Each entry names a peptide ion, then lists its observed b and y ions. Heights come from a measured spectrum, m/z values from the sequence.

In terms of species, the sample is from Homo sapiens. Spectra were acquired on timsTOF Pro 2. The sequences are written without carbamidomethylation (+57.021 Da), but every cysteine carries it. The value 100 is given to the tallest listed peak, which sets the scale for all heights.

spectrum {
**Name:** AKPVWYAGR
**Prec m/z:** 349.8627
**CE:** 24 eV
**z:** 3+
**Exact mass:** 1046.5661
# m/z	相対強度	帰属
232.140	4.1	y2
303.178	41.5	y3
396.261	32.3	b4
466.241	100.0	y4
582.340	42.4	b5
652.320	51.6	y5
751.389	51.6	y6
848.441	28.6	y7
}

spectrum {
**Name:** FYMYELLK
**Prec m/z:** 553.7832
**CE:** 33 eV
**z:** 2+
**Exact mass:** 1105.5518
# m/z	相対強度	帰属
260.197	67.8	y2
311.139	48.6	b2
373.281	37.0	y3
442.180	43.8	b3
502.324	47.9	y4
605.243	41.8	b4
665.387	52.7	y5
796.427	100.0	y6
959.491	41.8	y7
}

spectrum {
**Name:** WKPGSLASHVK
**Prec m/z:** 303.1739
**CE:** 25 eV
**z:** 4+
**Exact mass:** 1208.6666
# m/z	相対強度	帰属
383.240	30.7	y3
412.234	57.3	b3
448.253	49.3	y9++
470.272	100.0	y4
541.309	32.7	y5
654.393	36.0	y6
798.447	56.0	y8
}

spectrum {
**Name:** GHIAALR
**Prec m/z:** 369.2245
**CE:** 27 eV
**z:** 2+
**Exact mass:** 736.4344
# m/z	相対強度	帰属
288.203	17.5	y2
359.240	33.1	y3
379.209	21.6	b4
430.277	42.0	y4
450.246	21.8	b5
543.361	100.0	y5
563.330	5.1	b6
680.420	10.3	y6
}

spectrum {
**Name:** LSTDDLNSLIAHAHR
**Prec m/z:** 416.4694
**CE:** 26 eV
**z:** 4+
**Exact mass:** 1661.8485
# m/z	相対強度	帰属
296.159	91.7	y5++
302.171	100.0	b3
312.178	50.3	y2
352.701	61.1	y6++
383.215	33.8	y3
409.243	77.7	y7++
417.198	76.4	b4
452.759	72.6	y8++
509.781	72.6	y9++
520.274	79.0	y4
532.225	54.8	b5
591.311	61.8	y5
704.395	100.0	y6
759.352	49.7	b7
817.479	47.1	y7
904.511	49.0	y8
1351.685	5.7	b13
}

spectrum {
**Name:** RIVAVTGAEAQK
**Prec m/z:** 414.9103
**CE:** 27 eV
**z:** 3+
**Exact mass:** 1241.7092
# m/z	相対強度	帰属
346.208	32.2	y3
369.261	31.2	b3
440.298	81.7	b4
475.251	45.1	y4
539.366	55.8	b5
546.288	49.1	y5
603.310	64.3	y6
640.414	49.1	b6
697.436	9.8	b7
704.357	100.0	y7
768.473	32.6	b8
803.426	21.0	y8
}

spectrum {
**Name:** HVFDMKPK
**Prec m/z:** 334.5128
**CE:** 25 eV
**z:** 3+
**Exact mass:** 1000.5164
# m/z	相対強度	帰属
237.135	44.3	b2
244.166	100.0	y2
252.154	62.0	y4++
372.261	90.6	y3
384.203	22.9	b3
499.230	47.4	b4
503.301	38.5	y4
618.328	28.6	y5
765.396	32.8	y6
}

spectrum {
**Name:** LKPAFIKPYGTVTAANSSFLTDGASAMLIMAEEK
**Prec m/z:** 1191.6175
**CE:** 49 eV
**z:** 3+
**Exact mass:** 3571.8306
# m/z	相対強度	帰属
242.186	52.6	b2
276.155	23.9	y2
405.198	10.1	y3
410.276	49.5	b4
476.235	100.0	y4
482.746	39.9	y8++
557.345	14.4	b5
607.276	51.1	y5
670.429	19.2	b6
708.916	30.3	b13++
720.360	55.3	y6
744.435	53.2	b14++
779.953	62.7	b15++
790.389	42.6	y15++
798.524	35.6	b7
833.444	4.8	y7
836.975	52.1	b16++
880.491	51.6	b17++
907.439	33.0	y17++
924.007	39.4	b18++
950.955	70.8	y18++
964.484	60.1	y8
997.541	47.3	b19++
1035.521	31.4	y9
1054.083	43.6	b20++
1079.014	53.7	y21++
1104.607	53.7	b21++
1122.553	36.7	y10
1129.538	39.4	y22++
1162.120	29.2	b22++
1179.072	37.2	y23++
1190.631	62.3	b23++
1193.590	36.2	y11
1216.709	30.3	b11
1226.150	36.2	b24++
1229.596	49.5	y24++
1250.612	56.4	y12
1269.666	25.5	b25++
1305.184	37.8	b26++
1315.777	33.5	b12
1365.639	52.6	y13
1370.704	31.9	b27++
1388.164	22.3	y27++
1416.825	11.7	b13
1427.246	52.6	b28++
1466.687	13.8	y14
1483.788	54.2	b29++
1487.862	18.1	b14
1579.771	10.1	y15
1584.827	12.8	b31++
1666.333	35.6	y32++
}

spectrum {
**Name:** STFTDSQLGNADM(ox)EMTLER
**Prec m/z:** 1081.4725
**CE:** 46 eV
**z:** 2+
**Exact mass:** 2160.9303
# m/z	相対強度	帰属
417.246	22.4	y3
437.203	68.2	b4
639.262	69.4	b6
767.321	49.4	b7
778.376	50.6	y6
880.405	63.5	b8
925.412	100.0	y7
1040.439	49.4	y8
1111.476	36.5	y9
1225.519	84.7	y10
1282.540	70.6	y11
}

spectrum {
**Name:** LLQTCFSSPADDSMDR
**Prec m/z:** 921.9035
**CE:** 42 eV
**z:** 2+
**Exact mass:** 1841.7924
# m/z	相対強度	帰属
355.234	51.0	b3
456.282	35.7	b4
508.218	24.2	y4
616.312	62.4	b5
623.245	57.3	y5
738.272	54.2	y6
763.381	60.5	b6
809.309	100.0	y7
850.413	58.6	b7
906.362	84.7	y8
937.445	24.8	b8
993.394	63.0	y9
1080.426	46.5	y10
1105.535	31.2	b10
1227.495	12.7	y11
1387.525	73.9	y12
1488.573	64.4	y13
}

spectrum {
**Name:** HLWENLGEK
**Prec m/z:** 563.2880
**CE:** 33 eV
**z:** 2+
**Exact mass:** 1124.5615
# m/z	相対強度	帰属
251.150	100.0	b2
333.177	63.0	y3
437.230	70.8	b3
446.261	65.6	y4
560.304	66.2	y5
566.272	49.3	b4
680.315	22.7	b5
689.346	38.3	y6
793.399	40.3	b6
850.421	57.8	b7
875.426	74.7	y7
979.463	39.0	b8
988.510	55.9	y8
}

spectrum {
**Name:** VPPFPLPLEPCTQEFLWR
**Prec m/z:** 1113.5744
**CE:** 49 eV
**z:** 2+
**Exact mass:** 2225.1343
# m/z	相対強度	帰属
294.181	58.7	b3
361.198	64.5	y2
441.250	40.6	b4
651.386	100.0	b6
861.523	31.9	b8
878.452	39.8	y6
990.566	35.5	b9
1236.583	20.3	y9
1575.762	54.3	y12
}

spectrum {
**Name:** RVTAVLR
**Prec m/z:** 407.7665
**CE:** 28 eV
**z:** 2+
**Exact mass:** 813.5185
# m/z	相対強度	帰属
387.271	31.2	y3
428.262	53.9	b4
458.309	43.3	y4
527.330	46.6	b5
559.356	100.0	y5
640.414	60.7	b6
658.425	74.9	y6
}

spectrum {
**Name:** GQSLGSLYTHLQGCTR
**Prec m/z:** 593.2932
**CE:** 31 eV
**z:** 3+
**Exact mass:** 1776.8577
# m/z	相対強度	帰属
273.119	41.3	b3
436.197	29.7	y3
436.214	21.9	y7++
486.738	39.6	y8++
493.219	40.6	y4
530.257	29.0	b6
568.269	39.2	y9++
621.277	52.0	y5
624.811	24.4	y10++
643.330	18.7	b12++
643.341	21.2	b7
668.327	35.3	y11++
696.838	100.0	y12++
734.361	55.5	y6
753.380	23.7	y13++
796.896	67.8	y14++
871.420	11.3	y7
972.468	56.2	y8
1135.531	12.4	y9
}